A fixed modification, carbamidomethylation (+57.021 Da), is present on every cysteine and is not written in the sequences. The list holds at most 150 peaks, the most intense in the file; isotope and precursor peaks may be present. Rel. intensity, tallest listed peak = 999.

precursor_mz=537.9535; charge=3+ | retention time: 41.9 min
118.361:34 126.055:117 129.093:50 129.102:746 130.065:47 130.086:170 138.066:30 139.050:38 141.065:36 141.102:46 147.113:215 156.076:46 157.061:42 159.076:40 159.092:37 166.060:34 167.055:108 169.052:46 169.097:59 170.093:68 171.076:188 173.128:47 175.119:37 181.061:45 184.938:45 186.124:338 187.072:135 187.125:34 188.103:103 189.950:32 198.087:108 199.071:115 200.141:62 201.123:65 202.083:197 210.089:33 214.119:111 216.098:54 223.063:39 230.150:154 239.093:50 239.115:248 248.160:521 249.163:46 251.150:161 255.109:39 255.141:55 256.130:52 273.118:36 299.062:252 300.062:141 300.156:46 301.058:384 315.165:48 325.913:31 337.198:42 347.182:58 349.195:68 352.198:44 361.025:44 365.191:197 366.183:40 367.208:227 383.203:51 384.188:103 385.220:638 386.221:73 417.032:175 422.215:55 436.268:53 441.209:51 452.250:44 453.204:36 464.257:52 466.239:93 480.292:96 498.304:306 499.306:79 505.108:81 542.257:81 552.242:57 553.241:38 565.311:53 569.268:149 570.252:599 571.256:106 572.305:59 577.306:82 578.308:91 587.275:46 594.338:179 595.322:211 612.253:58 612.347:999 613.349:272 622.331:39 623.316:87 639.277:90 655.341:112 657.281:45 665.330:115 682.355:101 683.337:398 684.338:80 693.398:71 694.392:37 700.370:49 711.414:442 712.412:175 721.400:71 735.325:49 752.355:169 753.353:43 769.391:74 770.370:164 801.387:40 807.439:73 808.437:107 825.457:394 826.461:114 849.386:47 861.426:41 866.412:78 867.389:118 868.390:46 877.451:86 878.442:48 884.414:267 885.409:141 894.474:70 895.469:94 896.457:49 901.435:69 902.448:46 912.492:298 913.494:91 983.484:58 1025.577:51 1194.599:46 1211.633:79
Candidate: QSGKGELSNVNLHTK 0.99
Molecular formula: C67H114N22O24; Precursor mass error: +0.6 ppm; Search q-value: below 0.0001; Protein's organism: Leishmania tarentolae; Residues whose order the peaks leave open: Q1-S2, G5-E6
Identified fragments: 129.102: y1-H2O+; 130.086: y1-NH3+; 147.113: y1+; 159.076: GE-CO internal; 173.128: LS-CO internal; 186.124: GK internal; 187.072: GE internal; 187.125: GK internal isotope; 188.103: a2+; 198.087: b2-H2O+; 199.071: b2-NH3+; 201.123: LS internal; 202.083: SN internal; 214.119: NV internal; 216.098: b2+; 230.150: y2-H2O+; 239.115: HT internal; 248.160: y2+; 249.163: y2+ isotope; 251.150: LH internal; 255.109: b3-H2O+; 273.118: b3+; 300.156: GEL internal; 315.165: KGE internal; 352.198: LHT internal; 365.191: NLH internal; 367.208: y3-H2O+; 383.203: b4-H2O+; 384.188: b4-NH3+; 385.220: y3+; 386.221: y3+ isotope; 441.209: b5-NH3+; 466.239: NLHT internal; 480.292: y4-H2O+; 498.304: y4+; 499.306: y4+ isotope; 569.268: b6-H2O+; 570.252: b6-NH3+; 571.256: b6-NH3+ isotope; 587.275: b6+; 594.338: y5-H2O+; 595.322: y5-NH3+; 612.347: y5+; 613.349: y5+ isotope; 682.355: b7-H2O+; 683.337: b7-NH3+; 684.338: b7-NH3+ isotope; 693.398: y6-H2O+; 694.392: y6-NH3+; 700.370: b7+; 711.414: y6+; 712.412: y6+ isotope; 769.391: b8-H2O+; 770.370: b8-NH3+; 807.439: y7-H2O+; 808.437: y7-NH3+; 825.457: y7+; 826.461: y7+ isotope; 884.414: b9-NH3+; 894.474: y8-H2O+; 895.469: y8-NH3+; 901.435: b9+; 912.492: y8+; 913.494: y8+ isotope; 983.484: b10-NH3+; 1025.577: y9+; 1194.599: y11-NH3+; 1211.633: y11+

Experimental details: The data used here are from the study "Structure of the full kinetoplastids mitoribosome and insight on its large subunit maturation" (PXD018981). The study covers Leishmania tarentolae and Trypanosoma cruzi cruzi. Protein cleavage by trypsin. Recorded with HCD fragmentation (instrument: Q Exactive).